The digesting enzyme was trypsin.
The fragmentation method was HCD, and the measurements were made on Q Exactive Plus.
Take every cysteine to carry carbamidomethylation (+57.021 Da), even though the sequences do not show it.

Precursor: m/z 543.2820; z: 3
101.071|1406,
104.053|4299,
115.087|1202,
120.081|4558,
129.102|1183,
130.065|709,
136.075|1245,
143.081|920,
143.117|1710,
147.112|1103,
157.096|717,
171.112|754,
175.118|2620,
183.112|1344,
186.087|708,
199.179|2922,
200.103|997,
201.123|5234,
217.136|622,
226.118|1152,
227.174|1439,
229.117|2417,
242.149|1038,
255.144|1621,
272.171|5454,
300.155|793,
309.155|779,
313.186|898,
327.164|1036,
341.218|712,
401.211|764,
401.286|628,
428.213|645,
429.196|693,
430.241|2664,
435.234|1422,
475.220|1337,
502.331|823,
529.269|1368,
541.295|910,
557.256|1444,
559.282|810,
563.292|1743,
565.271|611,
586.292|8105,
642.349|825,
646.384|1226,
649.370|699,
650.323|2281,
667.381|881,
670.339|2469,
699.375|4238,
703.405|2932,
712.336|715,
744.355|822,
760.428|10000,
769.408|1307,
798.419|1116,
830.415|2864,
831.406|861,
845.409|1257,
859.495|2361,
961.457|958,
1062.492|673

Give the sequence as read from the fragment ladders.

For the precursor at m/z 543.2820 in charge state 3+, the neutral mass is 1626.824 Da.

y ladder, starting at 19.018 for water plus a proton, read from the C-terminus:
y1 175.118: +156.100 = R
y2 272.171: +97.053 = P
y3 401.211: +129.040 = E
y4 529.269: +128.058 = Q
y5 586.292: +57.023 = G
y6 699.375: +113.083 = L/I
y7 830.415: +131.040 = M
y8 961.457: +131.042 = M
y9 1062.492: +101.035 = T
From: last y ion; to: whole peptide (MH+); difference: 565.34 = residues not identified by this step

b series from the N-terminal end, starting value H+ (1.007):
b2 227.174: +226.167 = a gap consistent with L/I + L/I
b3 341.218: +114.044 = N
b 667.381: +326.163 = residues not identified by this step
b 798.419: +131.038 = M

From b 341.218, y 1062.492 and the neutral mass: 225.13 = a mass that would fit K + P, or P + Q

What the steps support is [226.167]N[225.13]TMMLGQEPR; they leave the rest open. L stands for leucine or isoleucine, which have the same mass.

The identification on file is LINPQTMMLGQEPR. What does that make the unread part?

LI accounts for the 226.167 gap (calc. 226.168).
PQ accounts for the 225.13 gap (calc. 225.111).
Peptide mass: 1626.822 Da (calculated).

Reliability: high, 99%
Annotated peaks: Q immonium (101.071) | M immonium (104.053) | y1 (175.118) | a2 (199.179) | b2 (227.174) | y2-NH3 (255.144) | y2 (272.171) | int(PQT-H2O) (309.155) | int(PQT) (327.164) | b3 (341.218) | y3 (401.211) | int(LGQE) (428.213) | y4 (529.269) | y5 (586.292) | b6-H2O (649.370) | b6 (667.381) | y6 (699.375) | b7 (798.419) | y7 (830.415) | y8 (961.457) | y9 (1062.492)